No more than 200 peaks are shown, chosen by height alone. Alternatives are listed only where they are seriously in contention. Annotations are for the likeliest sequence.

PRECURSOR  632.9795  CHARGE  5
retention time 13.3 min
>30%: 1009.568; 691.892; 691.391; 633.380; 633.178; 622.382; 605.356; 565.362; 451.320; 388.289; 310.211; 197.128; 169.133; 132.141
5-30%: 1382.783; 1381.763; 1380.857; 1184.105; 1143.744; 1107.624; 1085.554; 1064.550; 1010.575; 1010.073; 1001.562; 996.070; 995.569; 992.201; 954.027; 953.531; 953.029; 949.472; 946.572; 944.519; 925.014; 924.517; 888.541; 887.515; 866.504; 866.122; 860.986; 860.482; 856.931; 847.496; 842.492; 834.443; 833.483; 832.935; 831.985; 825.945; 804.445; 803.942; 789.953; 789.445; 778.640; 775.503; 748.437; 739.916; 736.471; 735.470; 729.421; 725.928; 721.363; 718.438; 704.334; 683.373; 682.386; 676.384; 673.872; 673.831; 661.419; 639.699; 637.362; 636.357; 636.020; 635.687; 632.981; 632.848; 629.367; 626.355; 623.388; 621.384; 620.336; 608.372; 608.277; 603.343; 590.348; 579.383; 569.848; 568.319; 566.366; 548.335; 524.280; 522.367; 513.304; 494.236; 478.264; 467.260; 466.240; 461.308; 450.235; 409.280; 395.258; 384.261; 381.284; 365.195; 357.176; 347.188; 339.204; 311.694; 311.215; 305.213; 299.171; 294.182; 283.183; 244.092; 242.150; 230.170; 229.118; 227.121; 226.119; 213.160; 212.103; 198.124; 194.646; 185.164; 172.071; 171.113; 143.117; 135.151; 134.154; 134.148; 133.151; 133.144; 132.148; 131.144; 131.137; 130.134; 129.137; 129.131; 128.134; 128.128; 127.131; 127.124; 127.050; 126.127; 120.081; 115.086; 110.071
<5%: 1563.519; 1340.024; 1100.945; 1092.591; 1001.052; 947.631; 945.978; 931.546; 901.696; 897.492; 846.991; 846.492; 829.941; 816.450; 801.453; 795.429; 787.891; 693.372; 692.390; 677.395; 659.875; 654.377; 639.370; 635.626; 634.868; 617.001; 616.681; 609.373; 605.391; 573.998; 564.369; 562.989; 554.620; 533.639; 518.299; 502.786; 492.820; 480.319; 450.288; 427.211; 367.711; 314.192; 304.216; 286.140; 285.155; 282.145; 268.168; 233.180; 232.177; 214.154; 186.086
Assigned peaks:
110.071 immonium H
126.127 reporter
127.124 reporter
127.131 reporter
128.128 reporter
128.134 reporter
129.131 reporter
129.137 reporter
130.134 reporter
131.137 reporter
131.144 reporter
132.141 reporter
132.148 reporter
133.144 reporter
133.151 reporter
134.148 reporter
134.154 reporter
135.151 reporter
143.117 GI-CO internal
169.133 PV-CO internal
171.113 GI internal
172.071 GN internal
185.164 VL-CO internal
186.086 QG internal
197.128 PV internal
198.124 PQ-CO internal
213.160 VL internal
214.154 QL-CO internal
226.119 PQ internal
227.121 PQ internal isotope
229.118 LD internal
242.150 QL internal
244.092 b2
283.183 y2(2+)
285.155 LGN internal
299.171 LQG internal
305.213 cleaved tag
310.211 IPV internal
311.215 IPV internal isotope
311.694 y3(2+)
339.204 PQL internal
357.176 b3
365.195 LHN internal
409.280 PVLV internal
451.320 y1
466.240 b8-H2O(2+)
467.260 PQLQ internal
494.236 b4
522.367 PVLVL internal
524.280 PQLQG internal
548.335 y2-NH3
565.362 y2
566.366 y2 isotope
573.998 b12(3+)
579.383 PVLVLG internal
605.356 y3-NH3
608.277 b5
616.681 b13(3+)
622.382 y3
623.388 y3 isotope
629.367 parent-H2O(5+)
632.981 parent(5+)
633.178 parent(5+) isotope
633.380 parent(5+) 2nd isotope
635.687 b14(3+)
636.020 b14(3+) isotope
636.357 b14(3+) 2nd isotope
637.362 PQLQGI internal
661.419 LDK(tmtpro) internal
682.386 b9-H2O(2+)
691.391 b9(2+)
691.892 b9(2+) isotope
692.390 b9(2+) 2nd isotope
704.334 b6-NH3
718.438 y4-NH3
721.363 b6
735.470 y4
736.471 y4 isotope
739.916 b10(2+)
795.429 b11-NH3(2+)
803.942 b11(2+)
804.445 b11(2+) isotope
834.443 b7
860.482 b12(2+)
860.986 b12(2+) isotope
924.517 b13(2+)
925.014 b13(2+) isotope
944.519 b14-NH3(2+)
947.631 y6
949.472 b8
953.029 b14(2+)
953.531 b14(2+) isotope
954.027 b14(2+) 2nd isotope
1001.052 b15-NH3(2+)
1001.562 b15-NH3(2+) isotope
1009.568 b15(2+)
1010.073 b15(2+) isotope
1010.575 b15(2+) 2nd isotope
1107.624 b17(2+)
1143.744 y8
1381.763 b9
Rank 1: NELHNLLDK(tmtpro)PQLQGIPVLVLGNK(tmtpro)
Conf.: 0.99
Modified residues: a TMTpro tag on K9 and a TMTpro tag on K23
Mass error: -0.6 ppm
Share of listed intensity explained: 72%
Backbone bonds with an ion: 19 of 22
Measured neutral mass: 3159.861 Da
Residues the ladder does not order: N1-E2, P16-V17, L18-V19

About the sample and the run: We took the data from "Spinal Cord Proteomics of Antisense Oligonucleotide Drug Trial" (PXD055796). Derived from Homo sapiens. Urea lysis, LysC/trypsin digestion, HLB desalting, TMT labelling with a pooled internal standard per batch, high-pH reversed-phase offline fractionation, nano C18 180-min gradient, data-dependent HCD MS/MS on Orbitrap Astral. Sample details: run type: fraction series; material: spinal cord tissue; extract: high-pH reversed-phase peptide fraction; fraction: 28. The peptides come from proteins digested with trypsin. Instrument: Orbitrap Astral (fragmentation by HCD).